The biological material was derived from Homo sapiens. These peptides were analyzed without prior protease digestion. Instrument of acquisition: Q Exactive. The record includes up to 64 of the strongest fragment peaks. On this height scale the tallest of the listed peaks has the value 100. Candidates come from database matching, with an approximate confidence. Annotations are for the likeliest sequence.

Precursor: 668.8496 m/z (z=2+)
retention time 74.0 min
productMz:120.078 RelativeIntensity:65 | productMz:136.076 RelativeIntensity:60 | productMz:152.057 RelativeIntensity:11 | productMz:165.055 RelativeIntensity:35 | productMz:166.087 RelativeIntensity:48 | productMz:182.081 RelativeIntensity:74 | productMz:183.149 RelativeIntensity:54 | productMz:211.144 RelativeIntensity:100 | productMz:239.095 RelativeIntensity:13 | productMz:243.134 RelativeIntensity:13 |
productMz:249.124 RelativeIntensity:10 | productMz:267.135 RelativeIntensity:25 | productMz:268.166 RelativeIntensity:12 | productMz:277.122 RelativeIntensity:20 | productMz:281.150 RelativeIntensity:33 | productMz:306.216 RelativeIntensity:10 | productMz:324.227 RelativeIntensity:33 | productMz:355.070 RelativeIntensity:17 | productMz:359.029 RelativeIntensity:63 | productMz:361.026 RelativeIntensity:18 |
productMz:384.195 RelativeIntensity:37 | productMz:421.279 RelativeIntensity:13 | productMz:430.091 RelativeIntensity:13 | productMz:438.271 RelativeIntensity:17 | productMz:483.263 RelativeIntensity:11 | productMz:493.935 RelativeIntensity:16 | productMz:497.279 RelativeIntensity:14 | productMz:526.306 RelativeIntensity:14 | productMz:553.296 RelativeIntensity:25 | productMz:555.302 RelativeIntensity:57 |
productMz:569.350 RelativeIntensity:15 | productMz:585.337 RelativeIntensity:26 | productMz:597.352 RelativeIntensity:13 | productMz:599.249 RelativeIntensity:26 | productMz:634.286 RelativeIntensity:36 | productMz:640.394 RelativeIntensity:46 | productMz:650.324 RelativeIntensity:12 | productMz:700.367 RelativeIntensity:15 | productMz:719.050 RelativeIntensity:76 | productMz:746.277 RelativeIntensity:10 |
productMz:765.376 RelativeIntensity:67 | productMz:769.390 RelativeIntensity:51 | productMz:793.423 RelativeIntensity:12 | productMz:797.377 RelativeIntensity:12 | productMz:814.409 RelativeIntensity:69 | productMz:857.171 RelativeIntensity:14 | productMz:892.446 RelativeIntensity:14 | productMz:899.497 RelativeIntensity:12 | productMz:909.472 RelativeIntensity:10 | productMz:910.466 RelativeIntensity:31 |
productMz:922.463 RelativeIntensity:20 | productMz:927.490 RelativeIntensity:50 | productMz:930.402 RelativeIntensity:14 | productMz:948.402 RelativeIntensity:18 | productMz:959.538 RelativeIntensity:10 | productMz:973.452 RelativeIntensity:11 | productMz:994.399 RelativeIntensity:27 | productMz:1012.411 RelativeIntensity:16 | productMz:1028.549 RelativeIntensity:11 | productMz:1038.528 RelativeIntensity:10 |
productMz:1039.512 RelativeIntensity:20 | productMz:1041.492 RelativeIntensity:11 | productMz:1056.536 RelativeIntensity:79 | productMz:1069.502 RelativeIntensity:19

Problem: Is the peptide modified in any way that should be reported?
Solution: Negative.

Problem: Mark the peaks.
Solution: imm(Y) (136.076) | y1 (182.081) | y2 (281.150) | internal PVLQ (438.271) | internal PVLQD (553.296) | b5 (585.337) | b6 (700.367) | b7-NH3 (797.377) | b7 (814.409) | a8 (899.497) | b8-NH3 (910.466) | b8 (927.490) | b9-H2O (1038.528) | b9-NH3 (1039.512) | b9 (1056.536)

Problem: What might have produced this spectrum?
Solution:
1. FPVLQDNLEVY (0.99)